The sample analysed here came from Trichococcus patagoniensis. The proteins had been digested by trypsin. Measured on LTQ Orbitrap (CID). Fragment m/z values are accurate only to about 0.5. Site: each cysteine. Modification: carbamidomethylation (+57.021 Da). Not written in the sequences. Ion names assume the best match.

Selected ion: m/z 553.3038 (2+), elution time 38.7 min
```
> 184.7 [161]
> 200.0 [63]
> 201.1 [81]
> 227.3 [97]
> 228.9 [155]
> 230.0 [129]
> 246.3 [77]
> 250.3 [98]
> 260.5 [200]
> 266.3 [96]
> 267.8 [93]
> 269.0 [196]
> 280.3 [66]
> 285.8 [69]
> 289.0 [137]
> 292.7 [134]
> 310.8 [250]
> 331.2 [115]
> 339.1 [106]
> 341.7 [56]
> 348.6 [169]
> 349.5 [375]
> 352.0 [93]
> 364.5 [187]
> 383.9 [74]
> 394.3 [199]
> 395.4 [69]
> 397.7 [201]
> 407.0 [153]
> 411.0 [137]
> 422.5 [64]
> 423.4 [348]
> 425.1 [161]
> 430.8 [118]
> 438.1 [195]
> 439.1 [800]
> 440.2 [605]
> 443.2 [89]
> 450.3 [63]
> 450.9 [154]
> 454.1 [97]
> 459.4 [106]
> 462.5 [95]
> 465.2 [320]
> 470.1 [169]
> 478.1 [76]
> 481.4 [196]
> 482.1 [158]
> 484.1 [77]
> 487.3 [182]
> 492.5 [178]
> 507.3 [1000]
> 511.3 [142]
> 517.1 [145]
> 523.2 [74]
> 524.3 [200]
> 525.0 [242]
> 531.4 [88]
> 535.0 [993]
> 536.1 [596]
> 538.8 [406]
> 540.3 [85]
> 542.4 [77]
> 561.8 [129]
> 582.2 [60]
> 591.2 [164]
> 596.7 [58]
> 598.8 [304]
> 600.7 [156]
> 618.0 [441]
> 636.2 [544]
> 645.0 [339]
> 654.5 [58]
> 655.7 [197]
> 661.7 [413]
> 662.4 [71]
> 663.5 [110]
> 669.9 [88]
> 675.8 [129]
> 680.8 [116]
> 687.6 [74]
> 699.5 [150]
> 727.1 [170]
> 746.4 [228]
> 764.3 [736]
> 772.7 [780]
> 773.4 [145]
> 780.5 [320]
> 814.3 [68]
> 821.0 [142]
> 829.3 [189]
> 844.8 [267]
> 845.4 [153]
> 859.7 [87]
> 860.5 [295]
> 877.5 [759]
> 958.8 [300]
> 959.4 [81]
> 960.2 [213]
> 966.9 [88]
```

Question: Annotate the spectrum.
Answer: 246.3 y2 | 507.3 y4 | 636.2 y5 | 764.3 y6 | 877.5 y7 | 746.4 b6 | 959.4 b8 | 201.1 a2 | 860.5 b7 or y7-NH3

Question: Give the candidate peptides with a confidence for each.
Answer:
- DILQEFNVK (98%)

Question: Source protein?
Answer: 23S rRNA m(5)U-1939 methyltransferase (C8U37_10689, A0A2T5IMB5), residues 183 to 191.

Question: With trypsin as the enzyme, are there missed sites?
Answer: Zero.

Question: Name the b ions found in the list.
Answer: b6 and b8.